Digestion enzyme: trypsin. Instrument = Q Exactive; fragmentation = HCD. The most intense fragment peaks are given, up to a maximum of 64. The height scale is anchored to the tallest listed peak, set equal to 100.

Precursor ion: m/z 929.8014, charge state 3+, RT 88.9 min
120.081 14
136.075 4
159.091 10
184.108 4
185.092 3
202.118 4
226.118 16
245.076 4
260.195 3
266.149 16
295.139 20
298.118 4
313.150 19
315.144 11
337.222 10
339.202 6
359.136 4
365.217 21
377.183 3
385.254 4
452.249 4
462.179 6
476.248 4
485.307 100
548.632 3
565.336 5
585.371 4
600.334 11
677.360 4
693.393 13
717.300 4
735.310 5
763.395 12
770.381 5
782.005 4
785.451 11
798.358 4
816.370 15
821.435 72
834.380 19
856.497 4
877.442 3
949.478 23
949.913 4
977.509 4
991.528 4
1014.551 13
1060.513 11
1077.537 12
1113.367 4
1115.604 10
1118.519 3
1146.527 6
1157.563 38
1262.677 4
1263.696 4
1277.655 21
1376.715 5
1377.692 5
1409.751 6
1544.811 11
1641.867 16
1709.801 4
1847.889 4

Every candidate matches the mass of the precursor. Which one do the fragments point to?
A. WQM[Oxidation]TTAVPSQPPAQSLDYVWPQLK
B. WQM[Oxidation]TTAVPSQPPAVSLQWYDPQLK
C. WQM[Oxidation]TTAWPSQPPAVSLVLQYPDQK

Candidate B: WQM[Oxidation]TTAVPSQPPAVSLQWYDPQLK. Matched ions (b and y): 12 for A, 17 for B and 3 for C.

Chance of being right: 0.99
Peak annotations: 260.20 y2, 485.31 y4, 600.33 y5, 763.40 y6, 949.48 y7, 1077.54 y8, 1277.66 y10, 1376.72 y11, 1544.81 y13, 1641.87 y14, 821.44 y14^2, 977.51 y17^2, 315.14 b2, 462.18 b3, 735.31 b6, 834.38 b7, 1146.53 b10, 1060.51 y8-NH3, 298.12 b2-NH3, 717.30 b6-H2O, 770.38 b7-CH4SO, 816.37 b7-H2O, 185.09 int(PS), 226.12 int(QP), 266.15 int(PPA), 295.14 int(PSQ-H2O), 313.15 int(PSQ), 339.20 int(PQL), 365.22 int(PPAV), 452.25 int(PPAVS), 565.34 int(PPAVSL), 136.08 immonium Y, 159.09 immonium W